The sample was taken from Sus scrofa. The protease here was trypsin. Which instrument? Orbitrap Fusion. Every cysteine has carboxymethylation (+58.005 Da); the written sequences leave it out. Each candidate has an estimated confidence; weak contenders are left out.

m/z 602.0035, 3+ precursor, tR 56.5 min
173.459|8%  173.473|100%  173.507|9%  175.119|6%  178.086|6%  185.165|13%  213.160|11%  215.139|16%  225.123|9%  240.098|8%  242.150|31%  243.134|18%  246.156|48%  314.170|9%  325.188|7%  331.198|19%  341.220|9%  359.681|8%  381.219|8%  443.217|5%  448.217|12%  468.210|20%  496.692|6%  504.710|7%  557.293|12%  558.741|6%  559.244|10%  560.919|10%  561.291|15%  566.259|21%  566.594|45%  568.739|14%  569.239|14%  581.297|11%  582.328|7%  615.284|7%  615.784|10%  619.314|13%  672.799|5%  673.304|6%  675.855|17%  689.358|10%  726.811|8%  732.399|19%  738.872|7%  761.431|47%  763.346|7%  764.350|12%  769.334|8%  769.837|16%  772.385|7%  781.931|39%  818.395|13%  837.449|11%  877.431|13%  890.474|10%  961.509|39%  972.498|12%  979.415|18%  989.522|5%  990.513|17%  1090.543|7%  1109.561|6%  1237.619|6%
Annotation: 331.198: y_3 | 557.293: y_5 | 772.385: y_7 | 972.498: y_9 | 1109.561: y_10 | 1237.619: y_12 | 619.314: y_12^2+ | 675.855: y_13^2+ | 732.399: y_14^2+ | 781.931: y_15^2+ | 242.150: b_2 | 341.220: b_3 | 314.170: y_3-NH3 | 443.217: y_4-NH3 | 837.449: y_16-NH3^2+ | 225.123: b_2-NH3
ID: LQVLLGAHSLSQPEPSK (near certain, 99%)
Modifications: none
Share of listed intensity explained: 23%
Bonds covered: 9 of 16
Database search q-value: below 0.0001
Protein's organism: Sus scrofa
Stretches of unproven order: L1-Q2, G6-A7, S9-L10, S11-Q12, P13-E14, P15-K17